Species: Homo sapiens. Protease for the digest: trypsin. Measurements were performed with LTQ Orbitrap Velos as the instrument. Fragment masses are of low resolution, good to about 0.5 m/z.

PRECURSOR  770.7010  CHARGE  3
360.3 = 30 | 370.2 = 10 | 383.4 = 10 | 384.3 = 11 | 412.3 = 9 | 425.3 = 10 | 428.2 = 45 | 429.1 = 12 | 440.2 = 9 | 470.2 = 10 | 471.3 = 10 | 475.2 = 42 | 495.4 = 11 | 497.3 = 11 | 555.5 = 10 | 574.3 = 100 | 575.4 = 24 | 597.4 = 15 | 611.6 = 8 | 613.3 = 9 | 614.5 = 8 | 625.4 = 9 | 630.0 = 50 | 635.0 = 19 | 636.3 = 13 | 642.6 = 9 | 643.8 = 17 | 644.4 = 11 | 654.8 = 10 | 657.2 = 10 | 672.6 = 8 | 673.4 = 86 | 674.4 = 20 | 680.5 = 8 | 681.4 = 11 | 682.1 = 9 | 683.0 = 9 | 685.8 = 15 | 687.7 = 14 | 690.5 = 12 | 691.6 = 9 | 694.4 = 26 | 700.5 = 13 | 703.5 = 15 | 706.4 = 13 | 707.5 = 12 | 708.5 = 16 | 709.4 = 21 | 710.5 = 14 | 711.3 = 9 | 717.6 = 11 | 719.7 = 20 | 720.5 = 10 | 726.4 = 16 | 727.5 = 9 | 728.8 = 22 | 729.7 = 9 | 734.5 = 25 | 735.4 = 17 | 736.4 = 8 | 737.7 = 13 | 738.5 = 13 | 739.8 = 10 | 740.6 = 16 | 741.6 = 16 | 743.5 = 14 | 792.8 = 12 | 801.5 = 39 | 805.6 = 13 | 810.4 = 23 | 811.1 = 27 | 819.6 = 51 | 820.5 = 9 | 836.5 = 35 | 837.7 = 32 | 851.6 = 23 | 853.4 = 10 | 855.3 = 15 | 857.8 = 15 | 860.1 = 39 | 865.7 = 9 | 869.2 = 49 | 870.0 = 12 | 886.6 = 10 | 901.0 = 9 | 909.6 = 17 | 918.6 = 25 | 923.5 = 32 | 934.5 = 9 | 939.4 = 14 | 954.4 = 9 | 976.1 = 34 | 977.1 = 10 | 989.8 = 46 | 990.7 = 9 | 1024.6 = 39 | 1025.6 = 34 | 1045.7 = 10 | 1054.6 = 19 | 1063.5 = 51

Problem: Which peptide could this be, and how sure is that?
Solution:
1. GQM[Oxidation]TYLYHYITSYVVDGQR: confident

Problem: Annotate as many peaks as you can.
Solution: 360.3 = y3; 475.2 = y4; 574.3 = y5; 673.4 = y6; 836.5 = y7; 923.5 = y8; 1024.6 = y9; 989.8 = y16++; 1063.5 = y17++; 694.4 = b11++; 819.6 = b13++; 869.2 = b14++; 918.6 = b15++; 976.1 = b16++; 860.1 = b14-H2O++; 575.4 = y5 iso1; 674.4 = y6 iso1

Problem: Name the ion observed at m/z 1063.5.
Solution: That's y17++ at m/z 1063.5, in other words the last 17 residues (MTYLYHYITSYVVDGQR), charge 2+.